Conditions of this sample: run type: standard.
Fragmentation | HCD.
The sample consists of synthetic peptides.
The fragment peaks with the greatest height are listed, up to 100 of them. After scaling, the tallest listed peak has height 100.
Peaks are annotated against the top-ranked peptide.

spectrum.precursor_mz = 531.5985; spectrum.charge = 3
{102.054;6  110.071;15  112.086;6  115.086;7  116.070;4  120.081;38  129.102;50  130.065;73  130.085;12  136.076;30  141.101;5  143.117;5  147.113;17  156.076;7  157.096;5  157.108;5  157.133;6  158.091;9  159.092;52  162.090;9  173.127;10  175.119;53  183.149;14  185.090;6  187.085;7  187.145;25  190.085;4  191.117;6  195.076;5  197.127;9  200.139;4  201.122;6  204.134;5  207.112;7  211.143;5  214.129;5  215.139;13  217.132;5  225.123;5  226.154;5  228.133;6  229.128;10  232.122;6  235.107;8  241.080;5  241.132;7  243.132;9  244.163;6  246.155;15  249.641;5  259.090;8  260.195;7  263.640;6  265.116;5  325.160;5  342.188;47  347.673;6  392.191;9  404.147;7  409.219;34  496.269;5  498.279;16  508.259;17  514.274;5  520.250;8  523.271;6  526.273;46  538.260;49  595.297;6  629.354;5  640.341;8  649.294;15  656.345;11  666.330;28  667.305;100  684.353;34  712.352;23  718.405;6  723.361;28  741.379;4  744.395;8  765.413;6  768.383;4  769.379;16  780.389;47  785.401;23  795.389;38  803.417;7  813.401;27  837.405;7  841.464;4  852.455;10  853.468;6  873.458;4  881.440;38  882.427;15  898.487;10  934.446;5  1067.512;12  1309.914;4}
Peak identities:
y1 175.12
y2 246.16
y3 409.22
y4 538.26
y5 667.31
y6 780.39
y7 881.44
y8 1067.51
b2 214.13
b3 342.19
b5 526.27
b5^2 263.64
b6 712.35
b7 813.40
y1-H2O 157.11
y1-NH3 158.09
y2-NH3 229.13
y3-NH3 392.19
y4-H2O 520.25
y5-H2O 649.29
b3-NH3 325.16
b5-H2O 508.26
b6-H2O^2 347.67
b7-H2O 795.39
a5 498.28
a6 684.35
a7 785.40
internal PS-CO 157.10
internal PS 185.09
internal TI-CO 187.15
internal TI-H2O 197.13
internal YA-CO 207.11
internal TI 215.14
internal IE-H2O 225.12
internal YA 235.11
internal EE-H2O 241.08
internal IE 243.13
internal EE 259.09
imm E 102.05
imm R-NH3 112.09
imm Y 136.08
imm W 159.09
Best candidate: RGQPSWTIEEYAR (near certain, 99%)
Modifications: none
Explained intensity: 60%
Cleavages seen: 10 of 12
Residues the ladder does not order: R1-G2, P4-S5